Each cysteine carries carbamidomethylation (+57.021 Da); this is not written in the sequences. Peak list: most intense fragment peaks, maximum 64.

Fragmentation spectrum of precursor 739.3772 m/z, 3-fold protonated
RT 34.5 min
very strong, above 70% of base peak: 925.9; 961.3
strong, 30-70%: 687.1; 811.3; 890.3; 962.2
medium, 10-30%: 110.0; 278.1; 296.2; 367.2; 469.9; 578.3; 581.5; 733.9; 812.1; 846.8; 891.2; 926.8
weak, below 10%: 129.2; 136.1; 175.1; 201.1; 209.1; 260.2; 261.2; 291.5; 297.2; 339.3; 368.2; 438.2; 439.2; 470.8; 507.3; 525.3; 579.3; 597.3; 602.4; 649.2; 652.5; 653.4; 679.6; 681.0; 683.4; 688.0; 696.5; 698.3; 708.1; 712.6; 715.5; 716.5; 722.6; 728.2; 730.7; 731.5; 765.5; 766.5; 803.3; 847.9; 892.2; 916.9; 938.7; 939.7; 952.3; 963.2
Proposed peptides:
  ASHAASAPQVTAADIEDLHRR 99%
Modifications: none
Molecular formula: C92H150N32O32
Precursor mass error: +0.2 ppm
Protein: IMC sub-compartment protein ISP1 (ISP1, A0A125YZB4)
Location: 51-71
Species: Toxoplasma gondii
Neutral mass: 2215.110 Da
Residues whose order the peaks leave open: A1-S2, P8-Q9, V10-D14, I15-D17, L18-R20
Marked peaks:
imm H: 110.0
y1: 175.1
b3-H2O: 278.1
y4++: 291.5
b3: 296.2
b4: 367.2
b4 isotope: 368.2
b5: 438.2
y7++: 469.9
b6-H2O: 507.3
b6: 525.3
b7-H2O: 578.3
y4: 581.5
y19+++: 687.1
y12++: 698.3
y14++: 811.3
y15++: 846.8
y16++: 890.3
y17++: 925.9
y7: 938.7
y18++: 961.3

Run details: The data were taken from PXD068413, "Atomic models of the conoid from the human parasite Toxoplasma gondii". Organism: Toxoplasma gondii. The enzyme used for digestion was trypsin. Data acquired on Orbitrap Eclipse. Fragments were measured at unit resolution, so match them within 0.5 m/z.